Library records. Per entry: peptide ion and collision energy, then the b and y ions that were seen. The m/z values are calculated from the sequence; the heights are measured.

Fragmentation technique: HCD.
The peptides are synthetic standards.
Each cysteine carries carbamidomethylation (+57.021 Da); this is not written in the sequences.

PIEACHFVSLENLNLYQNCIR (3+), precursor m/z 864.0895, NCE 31
peak(175.119, 0.256) <y1>
peak(211.144, 0.227) <b2>
peak(288.203, 0.079) <y2>
peak(340.187, 0.126) <b3>
peak(354.660, 0.082) <b6++>
peak(411.224, 0.043) <b4>
peak(427.203, 0.069) <y6++>
peak(428.195, 0.161) <b7++>
peak(448.234, 0.125) <y3>
peak(477.729, 0.118) <b8++>
peak(521.245, 0.206) <b9++>
peak(562.277, 0.372) <y4>
peak(571.254, 0.038) <b5>
peak(577.787, 0.047) <b10++>
peak(642.308, 0.254) <b11++>
peak(654.330, 0.039) <y10++>
peak(690.335, 0.633) <y5>
peak(699.330, 0.471) <b12++>
peak(708.313, 0.174) <b6>
peak(755.872, 0.191) <b13++>
peak(812.893, 0.097) <b14++>
peak(853.398, 1.000) <y6>
peak(855.382, 0.273) <b7>
peak(869.435, 0.072) <b15++>
peak(954.450, 0.324) <b8>
peak(966.483, 0.388) <y7>
peak(1041.482, 0.106) <b9>
peak(1080.526, 0.580) <y8>
peak(1090.522, 0.043) <y17++>
peak(1154.566, 0.078) <b10>
peak(1193.609, 0.068) <y9>
peak(1283.609, 0.135) <b11>
peak(1307.652, 0.105) <y10>
peak(1397.652, 0.112) <b12>
peak(1436.695, 0.058) <y11>
peak(1510.736, 0.054) <b13>

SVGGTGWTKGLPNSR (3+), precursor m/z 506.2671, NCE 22
peak(175.119, 0.001) <y1>
peak(187.108, 0.119) <b2>
peak(237.127, 0.005) <y4++>
peak(244.129, 0.006) <b3>
peak(301.151, 0.001) <b4>
peak(386.227, 0.002) <y7++>
peak(402.198, 0.001) <b5>
peak(436.751, 0.002) <y8++>
peak(466.235, 0.001) <b10++>
peak(473.247, 0.028) <y4>
peak(522.777, 0.003) <b11++>
peak(529.791, 0.003) <y9++>
peak(558.301, 0.016) <y10++>
peak(586.331, 0.001) <y5>
peak(608.825, 0.012) <y11++>
peak(628.325, 0.001) <b13++>
peak(637.336, 0.033) <y12++>
peak(643.352, 0.011) <y6>
peak(665.847, 1.000) <y13++>
peak(715.381, 0.008) <y14++>
peak(746.347, 0.001) <b8>
peak(771.447, 0.003) <y7>
peak(872.495, 0.003) <y8>
peak(931.463, 0.003) <b10>
peak(1044.547, 0.002) <b11>

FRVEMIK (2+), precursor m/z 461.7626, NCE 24
peak(147.113, 0.651) <y1>
peak(260.197, 0.110) <y2>
peak(266.648, 0.008) <b4++>
peak(304.177, 0.021) <b2>
peak(332.168, 0.044) <b5++>
peak(388.228, 0.009) <y6++>
peak(388.710, 0.011) <b6++>
peak(391.237, 0.102) <y3>
peak(403.245, 0.012) <b3>
peak(520.280, 0.014) <y4>
peak(532.288, 0.239) <b4>
peak(619.348, 0.045) <y5>
peak(663.328, 0.696) <b5>
peak(775.449, 0.007) <y6>
peak(776.412, 1.000) <b6>

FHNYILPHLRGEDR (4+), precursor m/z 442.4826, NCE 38
peak(175.119, 0.550) <y1>
peak(285.135, 0.635) <b2>
peak(290.146, 0.254) <y2>
peak(294.823, 0.041) <y7+++>
peak(316.659, 0.014) <y5++>
peak(327.174, 0.036) <y8+++>
peak(373.201, 0.147) <y6++>
peak(399.178, 0.490) <b3>
peak(419.188, 0.011) <y3>
peak(441.731, 0.318) <y7++>
peak(443.235, 0.019) <b7++>
peak(476.210, 0.111) <y4>
peak(490.257, 1.000) <y8++>
peak(546.799, 0.230) <y9++>
peak(562.241, 0.322) <b4>
peak(603.341, 0.075) <y10++>
peak(675.325, 0.085) <b5>
peak(684.873, 0.022) <y11++>

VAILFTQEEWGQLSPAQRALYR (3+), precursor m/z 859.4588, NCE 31
peak(171.113, 0.414) <b2>
peak(175.119, 0.113) <y1>
peak(284.197, 0.699) <b3>
peak(338.182, 0.017) <y2>
peak(397.281, 0.118) <b4>
peak(451.266, 0.010) <y3>
peak(487.780, 0.085) <y8++>
peak(522.303, 0.019) <y4>
peak(531.296, 0.106) <y9++>
peak(544.349, 0.028) <b5>
peak(587.838, 0.041) <y10++>
peak(651.867, 0.043) <y11++>
peak(680.378, 0.242) <y12++>
peak(773.418, 0.308) <y13++>
peak(837.939, 0.268) <y14++>
peak(902.460, 0.336) <y15++>
peak(966.490, 0.318) <y16++>
peak(974.553, 0.011) <y8>
peak(1017.014, 0.845) <y17++>
peak(1031.541, 0.010) <b9>
peak(1090.548, 1.000) <y18++>
peak(1147.090, 0.498) <y19++>
peak(1203.632, 0.090) <y20++>
peak(1217.620, 0.010) <b10>
peak(1239.150, 0.041) <y21++>

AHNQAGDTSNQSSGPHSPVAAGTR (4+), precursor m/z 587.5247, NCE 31
peak(175.119, 0.094) <y1>
peak(209.103, 0.152) <b2>
peak(323.146, 0.112) <b3>
peak(333.188, 0.147) <y3>
peak(336.195, 0.058) <y7++>
peak(347.649, 0.043) <b7++>
peak(398.173, 0.102) <b8++>
peak(404.225, 0.148) <y4>
peak(451.205, 0.260) <b4>
peak(475.262, 0.306) <y5>
peak(496.767, 0.089) <y10++>
peak(498.710, 0.049) <b10++>
peak(522.242, 0.141) <b5>
peak(525.278, 0.182) <y11++>
peak(568.794, 0.340) <y12++>
peak(574.331, 0.048) <y6>
peak(612.310, 1.000) <y13++>
peak(671.383, 0.581) <y7>
peak(676.339, 0.173) <y14++>
peak(694.290, 0.278) <b7>
peak(733.361, 0.300) <y15++>
peak(758.416, 0.318) <y8>
peak(776.877, 0.158) <y16++>
peak(795.338, 0.104) <b8>
peak(827.401, 0.068) <y17++>
peak(882.370, 0.088) <b9>
peak(992.527, 0.077) <y10>
peak(1049.549, 0.056) <y11>

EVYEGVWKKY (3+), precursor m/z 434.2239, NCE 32
peak(182.081, 1.000) <y1>
peak(310.176, 0.771) <y2>
peak(312.679, 0.184) <y4++>
peak(362.213, 0.109) <y5++>
peak(390.724, 0.421) <y6++>
peak(438.271, 0.356) <y3>
peak(455.245, 0.253) <y7++>
peak(536.777, 0.454) <y8++>
peak(624.350, 0.491) <y4>
peak(780.440, 0.566) <y6>
peak(909.483, 0.283) <y7>

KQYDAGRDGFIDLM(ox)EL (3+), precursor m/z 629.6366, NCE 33
peak(132.102, 0.449) <y1>
peak(257.161, 0.055) <b2>
peak(408.180, 0.045) <y3>
peak(410.209, 0.007) <b7++>
peak(420.224, 0.034) <b3>
peak(467.723, 0.020) <b8++>
peak(496.233, 0.009) <b9++>
peak(521.264, 0.014) <y4>
peak(535.251, 0.060) <b4>
peak(569.767, 0.200) <b10++>
peak(606.288, 0.016) <b5>
peak(626.309, 0.110) <b11++>
peak(676.829, 0.014) <y12++>
peak(683.823, 1.000) <b12++>
peak(740.365, 0.316) <b13++>
peak(749.375, 0.010) <y6>
peak(813.883, 0.074) <b14++>
peak(878.404, 0.025) <b15++>
peak(934.438, 0.015) <b8>
peak(1138.528, 0.018) <b10>
peak(1224.593, 0.013) <y10>
peak(1251.612, 0.010) <b11>
peak(1366.639, 0.026) <b12>

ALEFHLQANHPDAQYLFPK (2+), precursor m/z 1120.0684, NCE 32
peak(147.113, 0.178) <y1>
peak(185.128, 0.156) <b2>
peak(244.166, 1.000) <y2>
peak(314.171, 0.161) <b3>
peak(391.234, 0.461) <y3>
peak(461.239, 0.030) <b4>
peak(504.318, 0.081) <y4>
peak(581.294, 0.032) <b10++>
peak(598.298, 0.462) <b5>
peak(667.381, 0.123) <y5>
peak(687.333, 0.092) <b12++>
peak(711.382, 0.418) <b6>
peak(722.852, 0.161) <b13++>
peak(786.881, 0.730) <b14++>
peak(795.440, 0.027) <y6>
peak(821.423, 0.031) <y14++>
peak(839.441, 0.237) <b7>
peak(866.477, 0.140) <y7>
peak(868.413, 0.715) <b15++>
peak(889.952, 0.101) <y15++>
peak(910.478, 0.176) <b8>
peak(924.955, 0.412) <b16++>
peak(963.487, 0.068) <y16++>
peak(981.504, 0.025) <y8>
peak(998.489, 0.117) <b17++>
peak(1024.521, 0.214) <b9>
peak(1078.557, 0.301) <y9>
peak(1161.580, 0.373) <b10>
peak(1215.616, 0.087) <y10>
peak(1329.659, 0.085) <y11>
peak(1373.660, 0.084) <b12>
peak(1400.696, 0.137) <y12>
peak(1444.697, 0.033) <b13>
peak(1528.754, 0.096) <y13>
peak(1572.755, 0.061) <b14>
peak(1641.838, 0.069) <y14>
peak(1735.819, 0.071) <b15>
peak(1848.903, 0.083) <b16>
peak(1995.971, 0.060) <b17>

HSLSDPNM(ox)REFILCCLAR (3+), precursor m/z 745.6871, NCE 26
peak(175.119, 0.035) <y1>
peak(225.098, 0.254) <b2>
peak(338.182, 0.041) <b3>
peak(425.214, 0.012) <b4>
peak(540.241, 0.520) <b5>
peak(665.796, 0.015) <b11++>
peak(722.338, 0.020) <b12++>
peak(778.880, 0.013) <b13++>
peak(792.385, 0.020) <y6>
peak(848.410, 1.000) <y13++>
peak(905.470, 0.013) <y7>
peak(905.923, 0.040) <y14++>
peak(949.440, 0.117) <y15++>
peak(1005.982, 0.311) <y16++>
peak(1049.498, 0.333) <y17++>

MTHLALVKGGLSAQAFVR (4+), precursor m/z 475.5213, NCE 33
peak(175.119, 0.469) <y1>
peak(211.132, 0.023) <y3++>
peak(274.187, 0.232) <y2>
peak(334.183, 0.032) <b6++>
peak(370.154, 0.295) <b3>
peak(421.256, 0.625) <y3>
peak(476.276, 0.288) <b9++>
peak(483.238, 0.206) <b4>
peak(492.293, 1.000) <y4>
peak(554.276, 0.309) <b5>
peak(604.845, 0.045) <b12++>
peak(620.352, 0.276) <y5>
peak(667.360, 0.294) <b6>
peak(691.389, 0.055) <y6>
peak(766.428, 0.300) <b7>

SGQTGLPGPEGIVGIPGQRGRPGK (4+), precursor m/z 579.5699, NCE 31
peak(145.061, 0.048) <b2>
peak(147.113, 0.032) <y1>
peak(204.134, 0.012) <y2>
peak(273.119, 0.076) <b3>
peak(301.187, 0.022) <y3>
peak(318.186, 0.012) <y9+++>
peak(374.167, 0.065) <b4>
peak(407.911, 0.014) <y12+++>
peak(431.188, 0.042) <b5>
peak(476.775, 0.196) <y9++>
peak(514.310, 0.011) <y5>
peak(533.317, 0.061) <y10++>
peak(539.978, 0.198) <y16+++>
peak(544.273, 0.132) <b6>
peak(558.985, 0.017) <y17+++>
peak(561.828, 0.882) <y11++>
peak(591.336, 0.593) <y18+++>
peak(611.362, 1.000) <y12++>
peak(629.030, 0.014) <y19+++>
peak(667.904, 0.145) <y13++>
peak(696.415, 0.601) <y14++>
peak(698.347, 0.072) <b8>
peak(760.936, 0.154) <y15++>
peak(809.463, 0.115) <y16++>
peak(837.974, 0.180) <y17++>
peak(886.500, 0.113) <y18++>
peak(981.464, 0.078) <b11>
peak(1094.548, 0.030) <b12>

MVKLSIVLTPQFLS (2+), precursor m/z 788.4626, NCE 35
peak(219.134, 0.676) <y2>
peak(231.116, 0.492) <b2>
peak(359.211, 0.343) <b3>
peak(366.202, 0.119) <y3>
peak(386.243, 0.086) <b7++>
peak(442.786, 0.052) <b8++>
peak(472.295, 0.891) <b4>
peak(493.309, 0.147) <b9++>
peak(494.261, 0.071) <y4>
peak(541.836, 0.094) <b10++>
peak(559.327, 0.702) <b5>
peak(591.314, 1.000) <y5>
peak(672.411, 0.915) <b6>
peak(673.408, 0.230) <y12++>
peak(692.361, 0.220) <y6>
peak(771.480, 0.845) <b7>
peak(884.564, 0.580) <b8>
peak(985.611, 0.864) <b9>
peak(1082.664, 0.043) <b10>
peak(1210.723, 0.247) <b11>

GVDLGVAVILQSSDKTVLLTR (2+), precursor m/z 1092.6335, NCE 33
peak(175.119, 0.230) <y1>
peak(272.124, 0.225) <b3>
peak(385.208, 0.168) <b4>
peak(442.230, 0.253) <b5>
peak(502.335, 0.164) <y4>
peak(612.335, 0.245) <b7>
peak(711.404, 0.227) <b8>
peak(822.488, 0.281) <y15++>
peak(830.546, 0.243) <y7>
peak(1119.637, 0.492) <y10>
peak(1247.695, 0.598) <y11>
peak(1360.779, 1.000) <y12>
peak(1473.864, 0.842) <y13>
peak(1572.932, 0.485) <y14>
peak(1643.969, 0.575) <y15>